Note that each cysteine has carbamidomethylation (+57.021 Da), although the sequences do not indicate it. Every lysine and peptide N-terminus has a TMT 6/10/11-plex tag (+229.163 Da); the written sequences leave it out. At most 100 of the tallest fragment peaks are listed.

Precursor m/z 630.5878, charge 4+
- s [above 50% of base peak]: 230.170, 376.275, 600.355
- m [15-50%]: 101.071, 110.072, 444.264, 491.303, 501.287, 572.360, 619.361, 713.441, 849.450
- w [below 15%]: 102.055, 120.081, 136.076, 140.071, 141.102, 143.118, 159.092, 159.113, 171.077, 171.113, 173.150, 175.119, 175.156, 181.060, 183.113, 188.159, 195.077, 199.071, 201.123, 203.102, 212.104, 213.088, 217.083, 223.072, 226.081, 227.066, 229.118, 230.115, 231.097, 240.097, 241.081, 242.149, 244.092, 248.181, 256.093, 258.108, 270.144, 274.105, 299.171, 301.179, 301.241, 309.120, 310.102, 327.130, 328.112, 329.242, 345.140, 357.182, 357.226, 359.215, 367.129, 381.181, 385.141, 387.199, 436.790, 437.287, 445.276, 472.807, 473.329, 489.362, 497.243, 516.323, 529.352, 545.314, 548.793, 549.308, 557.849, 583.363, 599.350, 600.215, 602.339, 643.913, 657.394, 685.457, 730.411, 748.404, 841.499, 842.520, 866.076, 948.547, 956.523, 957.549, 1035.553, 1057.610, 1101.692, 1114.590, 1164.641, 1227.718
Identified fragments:
Q immonium: 101.071
E immonium: 102.055
GI-CO internal: 143.118
GI internal: 171.113
VT-H2O internal: 183.113
DT-H2O internal: 199.071
VT internal: 201.123
TE-CO internal: 203.102
TE-H2O internal: 213.088
DT internal: 217.083
QE-CO internal: 230.115
cleaved tag: 230.170
TE internal: 231.097
QE-H2O internal: 240.097
IQ internal: 242.149
QD internal: 244.092
DTG-H2O internal: 256.093
QE internal: 258.108
DTG internal: 274.105
GIQ internal: 299.171
y3-H2O(2+): 301.179
a1: 301.241
QDT-H2O internal: 327.130
b1: 329.242
QDT internal: 345.140
y1: 376.275
b2: 444.264
y2: 491.303
b3: 501.287
a4: 572.360
b4: 600.355
y3-NH3: 602.339
y3: 619.361
b5: 713.441
y4: 748.404
b6: 841.499
y5: 849.450
b7: 956.523
y7: 1035.553
b9: 1114.590
Leading candidate: VDGVIQDTGIQESVTEQDK, firm
Share of listed intensity explained: 71%
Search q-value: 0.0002
Precursor neutral mass: 2518.322 Da
Residues whose order the peaks leave open: T8-G9, I10-E12, S13-V14

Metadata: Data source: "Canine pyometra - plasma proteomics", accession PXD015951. Organism of origin: Canis lupus familiaris. Plasma proteome profiles of dogs with pyometra, a uterine inflammatory disease from secondary bacterial infection, were compared with clinically healthy dogs. Six healthy and six affected bitches were analysed with TMT sixplex labelling, with a pooled internal standard in each set. Proteolysis: trypsin. Instrument for these spectra: Q Exactive Plus.